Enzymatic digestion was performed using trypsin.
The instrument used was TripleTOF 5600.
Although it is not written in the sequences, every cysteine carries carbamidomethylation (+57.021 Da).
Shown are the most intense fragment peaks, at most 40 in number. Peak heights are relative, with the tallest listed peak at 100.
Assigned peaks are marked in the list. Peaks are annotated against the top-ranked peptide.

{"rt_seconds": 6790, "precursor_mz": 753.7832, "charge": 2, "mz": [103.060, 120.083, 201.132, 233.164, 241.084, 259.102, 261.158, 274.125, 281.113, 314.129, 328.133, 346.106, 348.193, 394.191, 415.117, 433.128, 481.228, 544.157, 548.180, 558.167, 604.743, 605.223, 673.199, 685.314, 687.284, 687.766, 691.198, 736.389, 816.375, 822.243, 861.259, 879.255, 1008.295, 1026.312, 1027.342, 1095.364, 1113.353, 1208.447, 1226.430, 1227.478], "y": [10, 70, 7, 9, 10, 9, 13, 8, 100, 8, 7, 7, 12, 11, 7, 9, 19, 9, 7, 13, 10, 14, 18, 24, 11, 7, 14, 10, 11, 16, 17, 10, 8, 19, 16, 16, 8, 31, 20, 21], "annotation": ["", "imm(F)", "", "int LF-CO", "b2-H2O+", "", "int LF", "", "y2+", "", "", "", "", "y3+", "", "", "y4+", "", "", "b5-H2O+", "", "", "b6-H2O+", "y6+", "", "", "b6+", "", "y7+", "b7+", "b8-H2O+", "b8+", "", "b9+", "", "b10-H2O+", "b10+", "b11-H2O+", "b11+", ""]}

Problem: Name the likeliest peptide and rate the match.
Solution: EESDDDMGFSLFD
Probability correct: 99%

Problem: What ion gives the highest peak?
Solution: The peak at m/z 281.113 comes from y2+, that is, the last 2 residues (FD), charge 1+.